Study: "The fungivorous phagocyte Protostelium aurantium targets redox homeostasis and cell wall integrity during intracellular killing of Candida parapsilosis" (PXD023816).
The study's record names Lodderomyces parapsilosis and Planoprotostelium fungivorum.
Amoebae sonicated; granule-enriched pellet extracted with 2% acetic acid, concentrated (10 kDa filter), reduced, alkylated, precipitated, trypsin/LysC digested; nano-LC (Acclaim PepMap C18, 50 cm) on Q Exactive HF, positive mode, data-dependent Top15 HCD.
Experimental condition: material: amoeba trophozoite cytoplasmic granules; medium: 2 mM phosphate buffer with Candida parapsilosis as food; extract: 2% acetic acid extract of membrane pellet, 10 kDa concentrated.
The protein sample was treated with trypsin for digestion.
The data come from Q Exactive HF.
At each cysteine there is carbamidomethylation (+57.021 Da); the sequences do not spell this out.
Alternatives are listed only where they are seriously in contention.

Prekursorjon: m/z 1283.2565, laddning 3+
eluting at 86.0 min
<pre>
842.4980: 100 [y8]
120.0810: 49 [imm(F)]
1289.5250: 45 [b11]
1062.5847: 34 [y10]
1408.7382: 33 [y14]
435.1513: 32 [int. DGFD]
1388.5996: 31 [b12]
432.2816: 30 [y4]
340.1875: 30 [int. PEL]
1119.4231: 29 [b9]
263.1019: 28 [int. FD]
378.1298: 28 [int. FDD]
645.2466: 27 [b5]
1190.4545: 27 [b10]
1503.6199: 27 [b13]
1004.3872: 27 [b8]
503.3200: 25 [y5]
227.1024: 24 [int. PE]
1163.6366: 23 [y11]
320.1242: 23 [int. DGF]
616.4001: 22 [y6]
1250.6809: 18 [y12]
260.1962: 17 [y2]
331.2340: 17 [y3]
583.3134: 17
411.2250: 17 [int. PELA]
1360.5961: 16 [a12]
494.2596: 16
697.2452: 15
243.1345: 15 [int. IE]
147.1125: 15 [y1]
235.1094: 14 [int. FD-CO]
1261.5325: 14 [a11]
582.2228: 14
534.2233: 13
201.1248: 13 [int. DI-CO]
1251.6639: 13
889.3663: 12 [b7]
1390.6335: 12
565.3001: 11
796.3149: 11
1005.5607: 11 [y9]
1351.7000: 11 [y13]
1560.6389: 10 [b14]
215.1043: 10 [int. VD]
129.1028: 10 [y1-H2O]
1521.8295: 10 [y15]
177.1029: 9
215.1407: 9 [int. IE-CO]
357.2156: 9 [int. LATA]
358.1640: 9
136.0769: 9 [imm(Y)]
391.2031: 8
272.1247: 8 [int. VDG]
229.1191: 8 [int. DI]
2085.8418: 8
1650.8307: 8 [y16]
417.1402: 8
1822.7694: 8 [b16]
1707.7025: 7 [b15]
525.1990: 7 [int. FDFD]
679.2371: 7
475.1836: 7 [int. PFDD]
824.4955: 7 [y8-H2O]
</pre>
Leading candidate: DDEERPFDDAVVDGFDFDIELGTSTGYPELATALK (prob. 0.99)
Modifications: none
Formula: C170H251N39O63
Monoisotopic mass: 3846.7636 Da
Matched intensity: 85%
Bonds covered: 26 of 34
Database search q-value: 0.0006
Protein match: chitinase (FOB60_004220, A0A8X7NJ81)
Position in protein: 133-167
Taxon: Candida parapsilosis
Precursor neutral mass: 3846.748 Da
Residues whose order the peaks leave open: D1-R5, P6-F7, F17-I19, P28-E29